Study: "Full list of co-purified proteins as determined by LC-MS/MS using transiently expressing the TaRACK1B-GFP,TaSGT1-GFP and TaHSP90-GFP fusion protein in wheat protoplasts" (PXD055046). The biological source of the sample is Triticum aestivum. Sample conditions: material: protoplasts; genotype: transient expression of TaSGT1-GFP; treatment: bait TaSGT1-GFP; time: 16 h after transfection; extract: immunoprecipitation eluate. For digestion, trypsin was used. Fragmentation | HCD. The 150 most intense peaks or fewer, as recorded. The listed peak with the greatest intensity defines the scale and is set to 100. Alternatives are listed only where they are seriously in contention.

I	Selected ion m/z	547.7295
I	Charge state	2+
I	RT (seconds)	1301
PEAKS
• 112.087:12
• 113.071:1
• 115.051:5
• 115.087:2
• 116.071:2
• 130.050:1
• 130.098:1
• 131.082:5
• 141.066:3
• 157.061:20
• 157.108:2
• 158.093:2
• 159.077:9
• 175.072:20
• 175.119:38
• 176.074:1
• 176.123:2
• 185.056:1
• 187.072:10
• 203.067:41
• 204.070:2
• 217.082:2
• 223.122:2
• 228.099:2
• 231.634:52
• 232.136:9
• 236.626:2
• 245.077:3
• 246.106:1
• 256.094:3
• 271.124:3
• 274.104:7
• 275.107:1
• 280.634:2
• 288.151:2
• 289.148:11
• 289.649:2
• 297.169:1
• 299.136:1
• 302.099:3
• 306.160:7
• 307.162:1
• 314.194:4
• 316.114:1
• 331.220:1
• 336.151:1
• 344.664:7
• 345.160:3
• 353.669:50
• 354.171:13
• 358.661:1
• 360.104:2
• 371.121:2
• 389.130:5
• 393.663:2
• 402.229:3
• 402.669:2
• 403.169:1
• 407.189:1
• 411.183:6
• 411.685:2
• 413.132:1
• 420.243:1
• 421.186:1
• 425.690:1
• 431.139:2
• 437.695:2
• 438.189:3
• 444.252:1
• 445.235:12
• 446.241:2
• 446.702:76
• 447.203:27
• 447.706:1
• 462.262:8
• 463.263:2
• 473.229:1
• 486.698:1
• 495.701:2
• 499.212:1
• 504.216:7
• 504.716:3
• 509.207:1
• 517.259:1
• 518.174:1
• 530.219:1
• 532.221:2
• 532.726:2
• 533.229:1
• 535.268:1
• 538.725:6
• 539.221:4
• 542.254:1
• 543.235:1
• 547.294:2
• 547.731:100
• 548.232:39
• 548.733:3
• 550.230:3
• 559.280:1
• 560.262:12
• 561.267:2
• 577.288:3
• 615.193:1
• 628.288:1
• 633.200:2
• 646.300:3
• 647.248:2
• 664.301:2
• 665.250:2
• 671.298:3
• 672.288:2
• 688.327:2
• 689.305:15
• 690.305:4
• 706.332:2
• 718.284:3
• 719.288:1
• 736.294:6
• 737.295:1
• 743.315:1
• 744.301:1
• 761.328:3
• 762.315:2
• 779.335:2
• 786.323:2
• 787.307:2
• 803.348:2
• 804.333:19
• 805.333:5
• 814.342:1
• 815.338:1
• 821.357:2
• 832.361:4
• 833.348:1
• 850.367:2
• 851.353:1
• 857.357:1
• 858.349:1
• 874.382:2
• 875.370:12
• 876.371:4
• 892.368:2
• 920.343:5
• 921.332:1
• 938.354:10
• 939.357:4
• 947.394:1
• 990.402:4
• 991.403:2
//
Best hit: SDADEDMRR, firm
Modifications: none
Molecular formula: C40H67N15O19S
Theoretical neutral mass: 1093.4458 Da
Intensity explained: 75%
Cleavages seen: 8 of 8
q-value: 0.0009
Neutral mass: 1093.444 Da
Residues whose order the peaks leave open: none
Annotated peaks: [(112.087, "R-NH3 immonium"), (157.108, "y1-H2O"), (158.093, "y1-NH3"), (159.077, "internal-DA-CO"), (175.072, "a2"), (175.119, "y1"), (176.074, "a2 13C"), (176.123, "y1 13C"), (185.056, "b2-H2O"), (187.072, "internal-DA"), (203.067, "b2"), (204.070, "b2 13C"), (217.082, "internal-DE-CO"), (245.077, "internal-DE"), (246.106, "a3"), (256.094, "b3-H2O"), (274.104, "b3"), (275.107, "b3 13C"), (280.634, "y4-NH3^2+"), (288.151, "internal-MR"), (289.148, "y4^2+"), (289.649, "y4^2+ 13C"), (302.099, "internal-DAD"), (314.194, "y2-NH3"), (316.114, "internal-ADE"), (331.220, "y2"), (344.664, "y5-H2O^2+"), (345.160, "y5-NH3^2+"), (353.669, "y5^2+"), (354.171, "y5^2+ 13C"), (360.104, "internal-DED"), (371.121, "b4-H2O"), (389.130, "b4"), (402.669, "y6-NH3^2+"), (403.169, "y6-NH3^2+ 13C"), (411.183, "y6^2+"), (411.685, "y6^2+ 13C"), (431.139, "internal-DADE"), (437.695, "y7-H2O^2+"), (438.189, "y7-NH3^2+"), (444.252, "y3-H2O"), (445.235, "y3-NH3"), (446.241, "y3-NH3 13C"), (446.702, "y7^2+"), (447.203, "y7^2+ 13C"), (447.706, "y7^2+ 13C2"), (462.262, "y3"), (463.263, "y3 13C"), (495.701, "y8-NH3^2+"), (504.216, "y8^2+"), (504.716, "y8^2+ 13C"), (518.174, "b5"), (532.221, "internal-EDMR"), (533.229, "internal-EDMR 13C"), (538.725, "precursor-H2O^2+"), (547.731, "precursor^2+"), (548.232, "precursor^2+ 13C"), (548.733, "precursor^2+ 13C2"), (559.280, "y4-H2O"), (560.262, "y4-NH3"), (561.267, "y4-NH3 13C"), (577.288, "y4"), (615.193, "b6-H2O"), (633.200, "b6"), (688.327, "y5-H2O"), (689.305, "y5-NH3"), (690.305, "y5-NH3 13C"), (706.332, "y5"), (803.348, "y6-H2O"), (804.333, "y6-NH3"), (805.333, "y6-NH3 13C"), (821.357, "y6"), (874.382, "y7-H2O"), (875.370, "y7-NH3"), (876.371, "y7-NH3 13C"), (920.343, "b8"), (990.402, "y8-NH3"), (991.403, "y8-NH3 13C")]